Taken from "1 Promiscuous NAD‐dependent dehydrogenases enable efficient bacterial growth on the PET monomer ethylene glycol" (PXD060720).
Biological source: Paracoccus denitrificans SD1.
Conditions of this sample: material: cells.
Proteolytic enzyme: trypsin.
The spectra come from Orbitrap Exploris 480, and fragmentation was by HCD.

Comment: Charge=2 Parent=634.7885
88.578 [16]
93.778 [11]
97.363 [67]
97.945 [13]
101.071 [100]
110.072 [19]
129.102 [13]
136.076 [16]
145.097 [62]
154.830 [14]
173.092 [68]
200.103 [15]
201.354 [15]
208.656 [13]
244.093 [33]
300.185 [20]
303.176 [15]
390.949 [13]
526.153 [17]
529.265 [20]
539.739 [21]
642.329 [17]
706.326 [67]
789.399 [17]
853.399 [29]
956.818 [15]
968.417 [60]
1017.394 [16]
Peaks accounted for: y3 +GAR = 303.176, y7 = 706.326, y8 +F = 853.399, y9 +D = 968.417, b2 +TA = 173.092, y7-CH4SO = 642.329, y8-CH4SO = 789.399, y10-H2O++ = 539.739, a2 = 145.097, Q immonium = 101.071
Rank 1: TAQDFGAQM[Oxidation]GAR
Reliability: 0.90
Other possibilities: none
Mods: oxidation on M9
Chemical formula: C51H81N17O19S
Theoretical neutral mass: 1267.5615 Da
Precursor error: +0.7 ppm
Backbone bonds with an ion: 5 of 11
Measured neutral mass: 1267.562 Da